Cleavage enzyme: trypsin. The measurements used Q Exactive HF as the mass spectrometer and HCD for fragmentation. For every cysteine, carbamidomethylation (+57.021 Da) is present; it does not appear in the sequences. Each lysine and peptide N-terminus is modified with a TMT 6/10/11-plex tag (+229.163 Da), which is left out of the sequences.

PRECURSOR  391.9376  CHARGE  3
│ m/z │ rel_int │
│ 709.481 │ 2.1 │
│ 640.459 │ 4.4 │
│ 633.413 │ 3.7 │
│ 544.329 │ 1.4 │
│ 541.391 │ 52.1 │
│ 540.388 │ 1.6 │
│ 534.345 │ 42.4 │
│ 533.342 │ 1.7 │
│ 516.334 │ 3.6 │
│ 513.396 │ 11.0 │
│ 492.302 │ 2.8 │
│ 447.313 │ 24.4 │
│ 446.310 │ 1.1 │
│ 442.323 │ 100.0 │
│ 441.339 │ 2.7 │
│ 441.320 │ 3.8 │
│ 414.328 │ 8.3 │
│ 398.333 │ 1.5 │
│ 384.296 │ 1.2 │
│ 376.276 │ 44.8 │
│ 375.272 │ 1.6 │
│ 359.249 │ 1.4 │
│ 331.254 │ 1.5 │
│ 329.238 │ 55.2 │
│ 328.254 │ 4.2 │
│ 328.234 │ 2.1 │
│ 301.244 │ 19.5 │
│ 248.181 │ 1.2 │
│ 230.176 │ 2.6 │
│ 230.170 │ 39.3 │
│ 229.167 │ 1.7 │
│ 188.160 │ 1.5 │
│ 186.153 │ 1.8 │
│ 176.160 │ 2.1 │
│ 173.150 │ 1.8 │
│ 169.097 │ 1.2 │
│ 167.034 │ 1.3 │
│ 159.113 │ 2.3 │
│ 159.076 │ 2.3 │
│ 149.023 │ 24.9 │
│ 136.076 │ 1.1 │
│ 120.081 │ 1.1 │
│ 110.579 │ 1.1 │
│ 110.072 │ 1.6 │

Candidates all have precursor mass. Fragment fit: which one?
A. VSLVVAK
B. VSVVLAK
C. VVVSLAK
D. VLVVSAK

Answer: D

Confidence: 99%
Explained peaks: 442.323 -> b2+, 329.238 -> b1+, 541.391 -> b3+, 376.276 -> y1+, 534.345 -> y3+, 230.170 -> tag ion, 447.313 -> y2+, 301.244 -> a1+, 513.396 -> a3+, 414.328 -> a2+, 640.459 -> b4+, 633.413 -> y4+, 516.334 -> y3-H2O+, 159.076 -> internal SA, 709.481 -> b5-H2O+, 359.249 -> y1-NH3+